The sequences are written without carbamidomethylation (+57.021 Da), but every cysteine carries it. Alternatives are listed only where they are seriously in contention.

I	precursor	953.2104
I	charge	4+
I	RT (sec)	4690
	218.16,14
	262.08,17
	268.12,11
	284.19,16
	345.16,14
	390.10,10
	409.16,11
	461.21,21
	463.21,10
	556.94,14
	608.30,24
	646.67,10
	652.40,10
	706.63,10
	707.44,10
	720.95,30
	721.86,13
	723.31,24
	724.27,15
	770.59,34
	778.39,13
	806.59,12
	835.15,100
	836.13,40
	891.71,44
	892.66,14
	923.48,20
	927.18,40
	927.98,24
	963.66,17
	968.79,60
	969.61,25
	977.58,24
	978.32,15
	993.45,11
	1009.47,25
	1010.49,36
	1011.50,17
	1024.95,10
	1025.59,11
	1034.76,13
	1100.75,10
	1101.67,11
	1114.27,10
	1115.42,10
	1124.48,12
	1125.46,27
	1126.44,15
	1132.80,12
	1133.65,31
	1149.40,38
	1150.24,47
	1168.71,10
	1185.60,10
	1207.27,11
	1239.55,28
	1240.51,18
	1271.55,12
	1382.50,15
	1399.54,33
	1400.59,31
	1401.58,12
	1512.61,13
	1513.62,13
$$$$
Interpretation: NDKPVRPGQYDGLVELATICALCNDSSLDFNEAK
Assignment confidence: very strong
Modified residues: only the fixed ones; Chemical formula: C162H257N45O57S2; Matched intensity: 53%; Cleavages seen: 17 of 33; Protein: Sarcoplasmic/endoplasmic reticulum calcium ATPase 1 (ATP2A1, O14983)
Peaks accounted for:
  835.15 b_15(2+)
  891.71 b_16(2+)
  927.18 b_17(2+)
  1149.40 b_21(2+)
  1010.49 y_9
  770.59 b_14(2+)
  1399.54 y_12
  1400.59 y_12 M+1
  720.95 b_13(2+)
  1239.55 y_11
  1125.46 y_10
  977.58 b_18(2+)
  723.31 y_6
  608.30 y_5
  461.21 y_4
  923.48 y_8
  1240.51 y_11 M+1
  1011.50 y_9 M+1
  1126.44 y_10 M+1
  1382.50 y_12-NH3
  724.27 y_6 M+1
  218.16 y_2
  1513.62 y_13 M+1
  1512.61 y_13
  993.45 y_9-NH3
  1185.60 y_21(2+)
  1114.27 b_20(2+)

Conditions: This sample is of Homo sapiens origin. Experimental condition: material: skeletal muscle biopsy; clinical group: healthy (no neuromuscular disorder); extract: whole tissue protein lysate, tryptic digest. Enzymatic digestion was performed using trypsin. Mass spectrometer: Orbitrap Fusion Lumos. Fragmentation method: HCD. Fragment tolerance: 0.5 m/z.